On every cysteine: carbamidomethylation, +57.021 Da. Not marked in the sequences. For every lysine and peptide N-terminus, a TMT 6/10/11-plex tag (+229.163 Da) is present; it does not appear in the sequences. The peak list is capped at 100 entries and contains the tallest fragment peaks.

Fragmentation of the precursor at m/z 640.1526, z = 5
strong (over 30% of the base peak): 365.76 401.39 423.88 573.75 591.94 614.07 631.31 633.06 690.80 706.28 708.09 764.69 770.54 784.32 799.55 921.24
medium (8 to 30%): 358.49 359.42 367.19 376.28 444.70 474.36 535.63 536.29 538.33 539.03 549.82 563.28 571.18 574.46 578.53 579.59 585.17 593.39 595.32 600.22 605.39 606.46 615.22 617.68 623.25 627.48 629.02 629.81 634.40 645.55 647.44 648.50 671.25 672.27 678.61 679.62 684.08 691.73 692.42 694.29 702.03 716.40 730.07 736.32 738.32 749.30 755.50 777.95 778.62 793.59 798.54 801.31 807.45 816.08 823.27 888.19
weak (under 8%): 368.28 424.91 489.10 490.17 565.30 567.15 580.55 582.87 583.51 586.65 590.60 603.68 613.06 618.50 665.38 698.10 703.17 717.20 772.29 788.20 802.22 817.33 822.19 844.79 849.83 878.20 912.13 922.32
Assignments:
770.54	y16+++
631.31	b5
799.55	y17+++
423.88	y3++
376.28	y1
801.31	b7
802.22	b7 isotope
Proposed peptide: AGMAAVASPISNCDLESFAQTLKK
Match probability: 99%
Alternative assignments: none found
PTMs: only the fixed ones
Calculated monoisotopic mass: 3195.7240 Da
Mass error: +0.8 ppm
Share of listed intensity explained: 16%
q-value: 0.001
Protein match: Long-chain fatty acid transport protein 4 (Slc27a4, Q91VE0)
Residues: 548-571
Taxon: Mus musculus
Precursor neutral mass: 3195.727 Da

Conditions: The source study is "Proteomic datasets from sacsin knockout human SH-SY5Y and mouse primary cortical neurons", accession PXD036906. The sample derives from Mus musculus. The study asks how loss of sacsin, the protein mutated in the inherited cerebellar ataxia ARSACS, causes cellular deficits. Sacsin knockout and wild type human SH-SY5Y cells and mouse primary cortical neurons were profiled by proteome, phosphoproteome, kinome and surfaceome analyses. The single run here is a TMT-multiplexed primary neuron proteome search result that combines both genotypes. The digest was prepared with trypsin. The method of fragmentation was CID. Fragment tolerance: 0.5 m/z.